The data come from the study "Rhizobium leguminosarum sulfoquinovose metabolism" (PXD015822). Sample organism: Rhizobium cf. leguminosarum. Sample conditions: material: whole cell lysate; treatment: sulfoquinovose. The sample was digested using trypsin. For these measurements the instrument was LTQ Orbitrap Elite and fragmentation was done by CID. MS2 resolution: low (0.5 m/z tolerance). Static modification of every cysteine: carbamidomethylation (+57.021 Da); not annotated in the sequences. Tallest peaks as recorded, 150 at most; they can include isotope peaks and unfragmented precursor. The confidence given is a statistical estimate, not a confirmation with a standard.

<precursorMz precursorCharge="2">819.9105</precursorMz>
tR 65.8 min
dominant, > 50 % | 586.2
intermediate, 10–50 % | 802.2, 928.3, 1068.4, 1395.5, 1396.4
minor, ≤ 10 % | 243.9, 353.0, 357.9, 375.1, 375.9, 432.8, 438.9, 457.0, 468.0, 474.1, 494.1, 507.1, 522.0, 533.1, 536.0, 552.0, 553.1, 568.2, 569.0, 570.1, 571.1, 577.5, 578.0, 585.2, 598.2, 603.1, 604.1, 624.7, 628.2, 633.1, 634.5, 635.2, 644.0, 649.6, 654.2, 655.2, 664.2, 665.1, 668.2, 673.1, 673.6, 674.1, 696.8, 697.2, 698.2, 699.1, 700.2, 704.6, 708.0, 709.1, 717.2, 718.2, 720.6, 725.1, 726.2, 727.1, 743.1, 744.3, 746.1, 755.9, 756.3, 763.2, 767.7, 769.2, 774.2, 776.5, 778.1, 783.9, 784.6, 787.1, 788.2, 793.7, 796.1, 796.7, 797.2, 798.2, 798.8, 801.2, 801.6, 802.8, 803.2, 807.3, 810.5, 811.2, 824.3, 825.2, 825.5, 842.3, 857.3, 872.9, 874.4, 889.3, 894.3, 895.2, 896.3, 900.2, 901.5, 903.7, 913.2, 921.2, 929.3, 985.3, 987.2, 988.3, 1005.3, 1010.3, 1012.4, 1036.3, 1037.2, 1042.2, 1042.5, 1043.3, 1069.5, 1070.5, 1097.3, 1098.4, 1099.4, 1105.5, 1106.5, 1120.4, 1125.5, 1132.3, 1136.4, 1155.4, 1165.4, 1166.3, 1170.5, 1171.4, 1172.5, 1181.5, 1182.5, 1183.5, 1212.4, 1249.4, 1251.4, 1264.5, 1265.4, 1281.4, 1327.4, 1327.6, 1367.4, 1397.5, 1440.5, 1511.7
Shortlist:
1. [Gln->pyro-Glu]-QQLDPSLRDEVMPK [0.99]
Chemical formula: C70H115N19O24S
Monoisotopic mass: 1637.8083 Da
Precursor error: -1.1 ppm
Matched intensity: 40%
Bond coverage: 5 of 13
Precursor neutral mass: 1637.806 Da
Residues whose order the peaks leave open: Q1-D4, P5-D9, P13-K14
Assignments: 243.9 y2, 375.1 y3, 474.1 y4, 603.1 y5, 1171.4 y10, 1036.3 b9, 1165.4 b10, 1264.5 b11, 1395.5 b12, 635.2 b6-NH3, 586.2 y10++ or y5-NH3, 604.1 y5 isotope, 1037.2 b9 isotope, 1166.3 b10 isotope, 1172.5 y10 isotope, 1265.4 b11 isotope, 1396.4 b12 isotope